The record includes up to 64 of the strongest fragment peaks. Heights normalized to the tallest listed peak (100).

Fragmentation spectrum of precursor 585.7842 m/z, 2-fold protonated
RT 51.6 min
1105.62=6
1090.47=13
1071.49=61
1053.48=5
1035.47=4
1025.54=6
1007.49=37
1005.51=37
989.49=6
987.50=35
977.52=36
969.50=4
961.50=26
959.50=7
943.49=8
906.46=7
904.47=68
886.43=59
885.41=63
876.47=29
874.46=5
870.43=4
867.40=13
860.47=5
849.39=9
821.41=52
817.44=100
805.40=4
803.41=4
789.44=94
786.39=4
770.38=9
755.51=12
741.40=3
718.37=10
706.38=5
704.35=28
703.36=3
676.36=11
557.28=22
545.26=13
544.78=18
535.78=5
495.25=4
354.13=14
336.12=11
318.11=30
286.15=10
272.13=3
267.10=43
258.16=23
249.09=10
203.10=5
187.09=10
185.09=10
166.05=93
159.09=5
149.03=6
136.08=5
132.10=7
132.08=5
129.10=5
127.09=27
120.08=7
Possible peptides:
* VWDRFLSTM(ox) - near certain
Elemental formula: C53H79N13O15S
Monoisotopic mass: 1169.5539 Da
Precursor mass error: -0.1 ppm
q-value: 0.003
Protein: E3 ubiquitin-protein ligase UBR4 (UBR4, Q5T4S7)
Location: 782-790
Taxon: Homo sapiens
Order not shown by the fragments: none
Peak assignments:
mz,ion
120.08,imm(F)
159.09,imm(W)
166.05,y1
203.10,y2-CH4SO
249.09,y2-H2O
258.16,a2
267.10,y2
286.15,b2
336.12,y3-H2O
354.13,y3
557.28,b4
676.36,a5
704.35,b5
706.38,y6-CH4SO
770.38,y6
789.44,a6
817.44,b6
821.41,y7-CH4SO
867.40,y7-H2O
876.47,a7
885.41,y7
904.47,b7
977.52,a8
987.50,b8-H2O
1005.51,b8
1007.49,y8-CH4SO
1053.48,y8-H2O
1071.49,y8

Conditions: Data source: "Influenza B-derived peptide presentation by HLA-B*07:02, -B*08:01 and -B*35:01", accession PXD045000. The specimen is from Homo sapiens. Prep note: protease digestion skipped. Instrument for these spectra: Q Exactive.